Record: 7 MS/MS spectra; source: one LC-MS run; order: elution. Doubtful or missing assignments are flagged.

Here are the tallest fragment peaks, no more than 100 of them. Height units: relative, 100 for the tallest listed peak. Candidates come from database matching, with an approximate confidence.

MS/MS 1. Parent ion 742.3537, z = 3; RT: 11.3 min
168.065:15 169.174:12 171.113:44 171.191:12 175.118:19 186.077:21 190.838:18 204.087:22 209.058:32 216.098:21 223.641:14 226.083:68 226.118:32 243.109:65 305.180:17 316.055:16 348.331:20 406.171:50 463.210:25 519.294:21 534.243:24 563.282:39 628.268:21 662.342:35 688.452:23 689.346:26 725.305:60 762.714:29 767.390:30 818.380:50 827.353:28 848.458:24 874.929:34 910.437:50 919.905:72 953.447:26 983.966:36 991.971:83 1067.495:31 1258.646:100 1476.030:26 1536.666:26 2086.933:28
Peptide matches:
#1 NQYASEHHPQNASVVSNGSAK, 90%
Calculated monoisotopic mass: 2224.0257 Da; Precursor error: +6.1 ppm; Bonds covered: 8 of 20; Observed mass: 2224.039 Da
Peak annotations: int. GSA at 216.098; b2-NH3 at 226.083; int. PQ at 226.118; b2 at 243.109; y3 at 305.180; b3 at 406.171; y6 at 563.282; y7 at 662.342; y14-H2O^2+ at 689.346; y9 at 848.458; y17^2+ at 874.929; y18^2+ at 910.437; y19^2+ at 991.971; y13 at 1258.646

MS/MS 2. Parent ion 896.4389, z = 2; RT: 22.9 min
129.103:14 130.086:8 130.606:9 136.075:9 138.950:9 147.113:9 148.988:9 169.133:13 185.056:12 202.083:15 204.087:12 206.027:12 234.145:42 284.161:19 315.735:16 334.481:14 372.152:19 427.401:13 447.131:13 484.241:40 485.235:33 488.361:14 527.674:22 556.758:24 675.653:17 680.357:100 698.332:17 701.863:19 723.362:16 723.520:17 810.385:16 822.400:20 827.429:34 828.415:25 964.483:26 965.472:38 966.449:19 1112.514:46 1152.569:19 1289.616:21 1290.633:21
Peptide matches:
#1 SNSTLHTSHFPVSYSK, 99%
Calculated monoisotopic mass: 1790.8588 Da; Precursor error: +2.5 ppm; Bonds covered: 11 of 15; Observed mass: 1790.863 Da
Peak annotations: y1-H2O at 129.103; y1-NH3 at 130.086; imm(Y) at 136.075; y1 at 147.113; b2-NH3 at 185.056; b2 at 202.083; y2 at 234.145; int. PVS at 284.161; b4-H2O at 372.152; y4 at 484.241; b5-H2O at 485.235; b10^2+ at 556.758; y6 at 680.357; b13^2+ at 698.332; y12^2+ at 701.863; b8-H2O at 810.385; y7 at 827.429; y8 at 964.483; b10 at 1112.514; y10 at 1152.569; y11 at 1289.616; b12-H2O at 1290.633

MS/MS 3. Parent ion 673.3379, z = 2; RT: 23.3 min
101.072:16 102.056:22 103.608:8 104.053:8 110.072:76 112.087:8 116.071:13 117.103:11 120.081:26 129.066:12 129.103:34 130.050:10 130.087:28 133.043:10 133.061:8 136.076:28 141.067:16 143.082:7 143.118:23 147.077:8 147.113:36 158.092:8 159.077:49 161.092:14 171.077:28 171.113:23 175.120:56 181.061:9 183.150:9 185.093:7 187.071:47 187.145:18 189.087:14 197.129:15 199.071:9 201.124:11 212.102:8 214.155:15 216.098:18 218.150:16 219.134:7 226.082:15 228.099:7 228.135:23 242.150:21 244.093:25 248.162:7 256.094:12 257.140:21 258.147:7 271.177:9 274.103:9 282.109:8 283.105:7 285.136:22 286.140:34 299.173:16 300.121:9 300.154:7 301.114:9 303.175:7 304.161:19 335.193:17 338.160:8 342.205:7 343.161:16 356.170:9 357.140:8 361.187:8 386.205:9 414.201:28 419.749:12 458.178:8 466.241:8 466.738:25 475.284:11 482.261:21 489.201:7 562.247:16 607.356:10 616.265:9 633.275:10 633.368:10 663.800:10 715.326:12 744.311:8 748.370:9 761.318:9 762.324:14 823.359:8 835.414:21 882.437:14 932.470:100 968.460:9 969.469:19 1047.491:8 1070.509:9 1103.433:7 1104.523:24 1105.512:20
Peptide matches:
#1 AGLGDPSDSASAVAK, 99%
Calculated monoisotopic mass: 1344.6521 Da; Precursor error: +6.8 ppm; Bonds covered: 10 of 14; Observed mass: 1344.661 Da
Peak annotations: a2 at 101.072; b2 at 129.066; y1-H2O at 129.103; y1-NH3 at 130.087; y1 at 147.113; y2-NH3 at 201.124; a3 at 214.155; y2 at 218.150; int. GLG at 228.135; b3 at 242.150; int. DSA-H2O at 256.094; int. SAV at 258.147; a4 at 271.177; int. DSA at 274.103; int. DPS-H2O at 282.109; int. LGD at 286.140; b4 at 299.173; int. DPS at 300.121; int. GLGD at 343.161; int. GDPS at 357.140; a5 at 386.205; b5 at 414.201; y10^2+ at 466.738; y5 at 475.284; y7 at 633.368; y8 at 748.370; y9 at 835.414; y10 at 932.470; y11 at 1047.491; y12 at 1104.523

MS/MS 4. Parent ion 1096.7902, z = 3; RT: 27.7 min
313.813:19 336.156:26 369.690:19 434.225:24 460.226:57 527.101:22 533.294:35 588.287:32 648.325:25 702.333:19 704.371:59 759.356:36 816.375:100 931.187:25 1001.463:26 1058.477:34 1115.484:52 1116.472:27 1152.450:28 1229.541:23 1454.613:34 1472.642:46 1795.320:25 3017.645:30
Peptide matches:
#1 GGSGGQGGWGGSQDGGSQGGWGGQNGGGQGGNQGGGGGR, 60%
Observed mass: 3287.349 Da
Peak annotations: y6 at 460.226; y7 at 588.287; y8 at 702.333; y9 at 759.356; y10 at 816.375; y12 at 1001.463; y13 at 1058.477; y14 at 1115.484; y15 at 1229.541; y18-NH3 at 1454.613

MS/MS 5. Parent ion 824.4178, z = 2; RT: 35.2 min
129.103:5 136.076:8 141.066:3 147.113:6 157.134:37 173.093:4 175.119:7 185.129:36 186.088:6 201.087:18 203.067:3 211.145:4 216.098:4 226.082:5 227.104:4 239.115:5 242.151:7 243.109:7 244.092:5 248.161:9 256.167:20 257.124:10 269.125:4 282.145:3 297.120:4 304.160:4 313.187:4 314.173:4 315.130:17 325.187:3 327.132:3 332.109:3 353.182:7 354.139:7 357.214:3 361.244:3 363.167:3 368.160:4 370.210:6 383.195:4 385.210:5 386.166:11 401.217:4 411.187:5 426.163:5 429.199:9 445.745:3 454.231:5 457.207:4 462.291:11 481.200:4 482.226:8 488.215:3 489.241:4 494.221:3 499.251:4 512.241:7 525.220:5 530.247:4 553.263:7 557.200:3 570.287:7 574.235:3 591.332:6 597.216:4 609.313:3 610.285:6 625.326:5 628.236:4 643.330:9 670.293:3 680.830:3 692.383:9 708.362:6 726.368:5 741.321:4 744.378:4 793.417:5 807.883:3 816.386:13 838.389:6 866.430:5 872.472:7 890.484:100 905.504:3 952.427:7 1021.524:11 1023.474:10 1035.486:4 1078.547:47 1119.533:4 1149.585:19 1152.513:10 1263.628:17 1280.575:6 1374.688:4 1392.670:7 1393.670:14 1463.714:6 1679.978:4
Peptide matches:
#1 AIAENAGMPTTETLTK, 99%
Calculated monoisotopic mass: 1646.8185 Da; Precursor error: +1.5 ppm; Bonds covered: 13 of 15; Observed mass: 1646.821 Da
Peak annotations: y1-H2O at 129.103; y1 at 147.113; a2 at 157.134; int. AE-CO at 173.093; b2 at 185.129; int. NA at 186.088; int. AE at 201.087; int. EN-CO at 216.098; int. EN-H2O at 226.082; int. NAG at 243.109; int. EN at 244.092; y2 at 248.161; b3 at 256.167; int. AEN-H2O at 297.120; int. IAE at 314.173; int. AEN at 315.130; a4 at 357.214; y3 at 361.244; b4 at 385.210; int. AENA at 386.166; int. PTTE at 429.199; y8^2+ at 445.745; y4 at 462.291; b5-NH3 at 482.226; b5 at 499.251; int. PTTET at 530.247; b6-NH3 at 553.263; b6 at 570.287; y5 at 591.332; b7-NH3 at 610.285; int. PTTETL at 643.330; y6 at 692.383; b8-NH3 at 741.321; y8-H2O at 872.472; y8 at 890.484; y9 at 1021.524; y10 at 1078.547; y11 at 1149.585; y12 at 1263.628; y13 at 1392.670; y14 at 1463.714
Probable second peptide in the scan: QQLQEANWYANER/2 at m/z 825.39, with y1 at 175.119; b2 at 257.124; y2 at 304.160; b3 at 370.210; y4 at 489.241; y6 at 838.389; y7 at 952.427; y9 at 1152.513; y10 at 1280.575

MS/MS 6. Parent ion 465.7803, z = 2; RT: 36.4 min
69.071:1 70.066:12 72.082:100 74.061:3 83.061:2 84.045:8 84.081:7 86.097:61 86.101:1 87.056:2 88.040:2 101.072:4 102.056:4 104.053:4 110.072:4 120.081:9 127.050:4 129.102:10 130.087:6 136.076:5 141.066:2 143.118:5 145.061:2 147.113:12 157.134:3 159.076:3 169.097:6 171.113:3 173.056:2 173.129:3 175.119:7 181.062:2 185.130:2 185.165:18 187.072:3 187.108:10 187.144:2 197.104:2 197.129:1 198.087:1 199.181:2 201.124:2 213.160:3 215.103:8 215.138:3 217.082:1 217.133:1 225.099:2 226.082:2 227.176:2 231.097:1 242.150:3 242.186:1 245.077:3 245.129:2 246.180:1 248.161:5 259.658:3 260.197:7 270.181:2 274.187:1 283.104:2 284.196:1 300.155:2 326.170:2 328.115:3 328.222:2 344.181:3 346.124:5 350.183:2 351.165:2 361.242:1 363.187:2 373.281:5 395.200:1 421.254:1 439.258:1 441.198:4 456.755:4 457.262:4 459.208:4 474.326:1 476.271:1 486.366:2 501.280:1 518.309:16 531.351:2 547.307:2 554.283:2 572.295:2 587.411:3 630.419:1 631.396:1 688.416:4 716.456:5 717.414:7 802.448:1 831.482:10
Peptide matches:
#1 VDETILLK, 99%
Calculated monoisotopic mass: 929.5433 Da; Precursor error: +2.9 ppm; Bonds covered: 7 of 7; Observed mass: 929.546 Da
Peak annotations: imm(V) at 72.082; imm(T) at 74.061; imm(E-H2O) at 84.045; imm(K-NH3) at 84.081; imm(L/I) at 86.097; imm(D) at 88.040; imm(E) at 102.056; y1-H2O at 129.102; y1-NH3 at 130.087; y1 at 147.113; a2 at 187.108; int. TI-CO at 187.144; int. TI-H2O at 197.129; int. IL-CO at 199.181; b2 at 215.103; int. TI at 215.138; int. DE-CO at 217.082; int. IL at 227.176; int. ET at 231.097; y2-H2O at 242.186; int. DE at 245.077; y2 at 260.197; int. ETI-H2O at 326.170; int. DET-H2O at 328.115; int. TIL at 328.222; int. ETI at 344.181; int. DET at 346.124; y3 at 373.281; p-NH3^2+ at 457.262; int. DETI at 459.208; y4 at 486.366; y5 at 587.411; y6 at 716.456; y7 at 831.482
Probable second peptide in the scan: VIGIALDTK/2 at m/z 465.29, with b2 at 213.160; y2 at 248.161; b3 at 270.181; y3 at 363.187; y4 at 476.271; y5 at 547.307; y7 at 717.414

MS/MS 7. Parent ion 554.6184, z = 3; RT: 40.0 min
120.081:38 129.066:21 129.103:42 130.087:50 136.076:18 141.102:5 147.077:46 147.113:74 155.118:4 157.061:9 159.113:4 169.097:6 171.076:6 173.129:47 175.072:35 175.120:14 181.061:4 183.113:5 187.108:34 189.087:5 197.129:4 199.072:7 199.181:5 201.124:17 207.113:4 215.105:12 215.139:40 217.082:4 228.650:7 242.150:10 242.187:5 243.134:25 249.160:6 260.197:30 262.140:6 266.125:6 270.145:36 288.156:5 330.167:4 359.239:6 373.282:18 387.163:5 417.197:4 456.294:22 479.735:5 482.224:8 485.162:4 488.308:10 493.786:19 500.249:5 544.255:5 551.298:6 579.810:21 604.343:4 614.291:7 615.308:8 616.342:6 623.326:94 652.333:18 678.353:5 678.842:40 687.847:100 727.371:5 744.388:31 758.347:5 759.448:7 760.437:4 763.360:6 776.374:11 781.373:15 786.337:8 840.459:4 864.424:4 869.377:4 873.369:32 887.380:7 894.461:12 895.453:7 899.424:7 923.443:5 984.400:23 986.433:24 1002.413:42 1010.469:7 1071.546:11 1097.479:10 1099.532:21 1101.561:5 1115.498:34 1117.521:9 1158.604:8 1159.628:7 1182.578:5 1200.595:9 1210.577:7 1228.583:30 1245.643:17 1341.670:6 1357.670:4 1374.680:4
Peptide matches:
#1 SSIESGDNIRDDLLK, 99%
Calculated monoisotopic mass: 1660.8268 Da; Precursor error: +4.0 ppm; Bonds covered: 10 of 14; Observed mass: 1660.833 Da
Peak annotations: y1-H2O at 129.103; y1-NH3 at 130.087; a2 at 147.077; y1 at 147.113; b2-H2O at 157.061; int. SI-CO at 173.129; b2 at 175.072; int. SI-H2O at 183.113; int. ES-CO at 189.087; int. ES-H2O at 199.072; int. SI at 201.124; int. IE-CO at 215.139; int. ES at 217.082; y2-H2O at 242.187; int. IE at 243.134; y2 at 260.197; b3-H2O at 270.145; b3 at 288.156; int. SIE at 330.167; y3 at 373.282; int. RDD at 387.163; b4 at 417.197; y4 at 488.308; y8^2+ at 493.786; int. IRDD at 500.249; y9^2+ at 551.298; y10^2+ at 579.810; y11^2+ at 623.326; y12-H2O^2+ at 678.842; y12^2+ at 687.847; y13^2+ at 744.388; y10 at 1158.604; y11 at 1245.643; y12-NH3 at 1357.670; y12 at 1374.680

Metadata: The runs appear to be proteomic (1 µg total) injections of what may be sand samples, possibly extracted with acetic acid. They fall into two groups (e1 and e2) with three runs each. Digestion enzyme: trypsin. The data were collected using HCD fragmentation.